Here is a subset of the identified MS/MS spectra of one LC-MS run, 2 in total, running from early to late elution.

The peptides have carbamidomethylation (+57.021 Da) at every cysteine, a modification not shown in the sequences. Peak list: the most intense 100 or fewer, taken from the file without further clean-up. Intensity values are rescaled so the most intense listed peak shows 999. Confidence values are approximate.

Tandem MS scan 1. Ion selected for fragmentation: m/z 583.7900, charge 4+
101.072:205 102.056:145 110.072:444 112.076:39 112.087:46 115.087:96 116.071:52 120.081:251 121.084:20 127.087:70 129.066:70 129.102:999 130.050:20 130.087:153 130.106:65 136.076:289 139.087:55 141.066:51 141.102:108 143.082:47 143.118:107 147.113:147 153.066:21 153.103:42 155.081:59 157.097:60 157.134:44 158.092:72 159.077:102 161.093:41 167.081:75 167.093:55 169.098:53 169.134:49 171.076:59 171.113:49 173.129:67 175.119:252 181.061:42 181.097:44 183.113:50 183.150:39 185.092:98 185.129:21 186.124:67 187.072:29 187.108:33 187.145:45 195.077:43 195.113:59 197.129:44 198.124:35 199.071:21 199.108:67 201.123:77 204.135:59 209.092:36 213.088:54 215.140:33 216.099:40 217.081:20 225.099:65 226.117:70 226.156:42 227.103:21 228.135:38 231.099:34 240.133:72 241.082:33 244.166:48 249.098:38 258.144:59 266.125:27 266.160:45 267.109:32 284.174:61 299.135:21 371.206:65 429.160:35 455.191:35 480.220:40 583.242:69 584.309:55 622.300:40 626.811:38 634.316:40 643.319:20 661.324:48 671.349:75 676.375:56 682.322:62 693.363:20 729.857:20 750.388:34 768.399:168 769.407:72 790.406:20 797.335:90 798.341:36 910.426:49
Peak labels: y1 = 147.113, y2 = 284.174, y3 = 371.206, y6 = 671.349, y7 = 768.399, b4 = 455.191, b6 = 682.322, b7 = 797.335, b8 = 910.426, b11^2 = 626.811, y1-H2O = 129.102, y1-NH3 = 130.087, y2-H2O = 266.160, y7-H2O = 750.388, b2-H2O = 171.076, a2 = 161.093, int(PSN) = 299.135, int(HQVD) = 480.220, int(PSNVSH) = 622.300, Imm-Q = 101.072, Imm-E = 102.056, Imm-H = 110.072, y1-H2O+i = 130.106, y7+i = 769.407, b7+i = 798.341
Likeliest peptide: TSEHQVDLKVDPSQPSNVSHK (good, 90%)
Mods: none
Bond coverage: 10 of 20
Measured neutral mass: 2331.131 Da

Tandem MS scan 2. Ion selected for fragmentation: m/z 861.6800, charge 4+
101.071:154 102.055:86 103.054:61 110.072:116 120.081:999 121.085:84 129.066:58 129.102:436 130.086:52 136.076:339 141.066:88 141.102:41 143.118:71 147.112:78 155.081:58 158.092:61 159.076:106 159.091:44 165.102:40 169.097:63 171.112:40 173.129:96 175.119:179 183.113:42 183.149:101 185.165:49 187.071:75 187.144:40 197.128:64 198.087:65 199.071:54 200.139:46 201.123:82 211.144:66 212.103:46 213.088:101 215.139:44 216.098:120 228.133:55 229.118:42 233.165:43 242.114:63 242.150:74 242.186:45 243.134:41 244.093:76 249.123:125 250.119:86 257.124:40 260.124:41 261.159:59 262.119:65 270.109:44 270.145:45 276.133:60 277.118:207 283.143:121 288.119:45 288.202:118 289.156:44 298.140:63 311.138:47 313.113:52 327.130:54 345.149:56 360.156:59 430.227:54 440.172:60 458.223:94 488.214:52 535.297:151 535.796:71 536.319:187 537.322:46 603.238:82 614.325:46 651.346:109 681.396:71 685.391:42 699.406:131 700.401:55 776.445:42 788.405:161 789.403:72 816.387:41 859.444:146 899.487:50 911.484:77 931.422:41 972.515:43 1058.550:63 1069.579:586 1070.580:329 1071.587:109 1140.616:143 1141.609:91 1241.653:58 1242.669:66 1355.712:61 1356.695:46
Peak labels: y1 = 175.119, y4 = 536.319, y5 = 651.346, y6 = 788.405, y7 = 859.444, y7^2 = 430.227, y9 = 1069.579, y9^2 = 535.297, y10 = 1140.616, y11 = 1241.653, y12 = 1355.712, b2 = 187.071, b3 = 288.119, b5 = 458.223, b7 = 699.406, b9 = 911.484, b10 = 1058.550, y1-NH3 = 158.092, b3-H2O = 270.109, b4-H2O = 327.130, b7-H2O = 681.396, a2 = 159.076, a3 = 260.124, int(AP-CO) = 141.102, int(GL-CO) = 143.118, int(AP) = 169.097, int(GL) = 171.112, int(SI-CO) = 173.129, int(SI-H2O) = 183.113, int(LP-CO) = 183.149, int(LT-CO) = 187.144, int(LT-H2O) = 197.128, int(NT-H2O) = 198.087, int(SI) = 201.123, int(LP) = 211.144, int(PD) = 213.088, int(LT) = 215.139, int(NT) = 216.098, int(DL) = 229.118, int(IF-CO) = 233.165, int(LK) = 242.186, int(QD) = 244.093, int(TF) = 249.123, int(IF) = 261.159, int(FN) = 262.119, int(TAP) = 270.145, int(FQ) = 276.133, int(FE) = 277.118, int(YF-CO) = 283.143, int(YF) = 311.138, int(PDF) = 360.156, int(PDFQ) = 488.214, int(PDFQD) = 603.238, Imm-Q = 101.071, Imm-E = 102.055, Imm-H = 110.072, Imm-F = 120.081, Imm-Y = 136.076, Imm-F+i = 121.085, y9^2+i = 535.796, y4+i = 537.322, y6+i = 789.403, y9+i = 1070.580, y9+2i = 1071.587
Likeliest peptide: ADTGLKLPDFQDSIFEYFNTAPLAHDLTFR via the M+1 peak (good, 85%)
Mods: none
Bond coverage: 15 of 29
Measured neutral mass: 3442.691 Da (M+1 peak)

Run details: In terms of species, the sample is from Homo sapiens. Conditions of this sample: strain: HUVEC (primary human umbilical vein endothelial cells); material: endothelial cells; extract: cytoplasmic protein fraction; treatment: untreated control; method: Q Exactive, data-dependent acquisition, label-free. Digestion of the proteins employed trypsin. Fragmented by HCD.